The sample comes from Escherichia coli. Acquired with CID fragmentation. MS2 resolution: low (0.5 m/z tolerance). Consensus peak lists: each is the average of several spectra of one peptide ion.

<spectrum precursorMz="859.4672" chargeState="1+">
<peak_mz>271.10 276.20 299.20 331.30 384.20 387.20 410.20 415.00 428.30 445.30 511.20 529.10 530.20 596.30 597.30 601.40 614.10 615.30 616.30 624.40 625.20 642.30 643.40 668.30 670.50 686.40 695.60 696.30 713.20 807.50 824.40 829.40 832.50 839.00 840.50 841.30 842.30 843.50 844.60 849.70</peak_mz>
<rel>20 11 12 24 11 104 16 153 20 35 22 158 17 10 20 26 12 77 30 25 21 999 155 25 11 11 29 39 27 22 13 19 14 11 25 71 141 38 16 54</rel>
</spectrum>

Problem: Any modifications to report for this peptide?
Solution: Yes: cyclisation to pyroglutamate on E1.

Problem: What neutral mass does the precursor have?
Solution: Multiplying (m/z − 1.00728) by 1 gives a neutral mass of 858.460 Da.

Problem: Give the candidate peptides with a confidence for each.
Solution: E(-18.01)FGVNLAK
Certainty: 0.99
Lower-ranked matches: none close

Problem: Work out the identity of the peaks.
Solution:
387.20 → a4
415.00 → b4
445.30 → y4
511.20 → b5-18
529.10 → b5
530.20 → b5 isotope
642.30 → b6
643.40 → b6 isotope
842.30 → precursor-17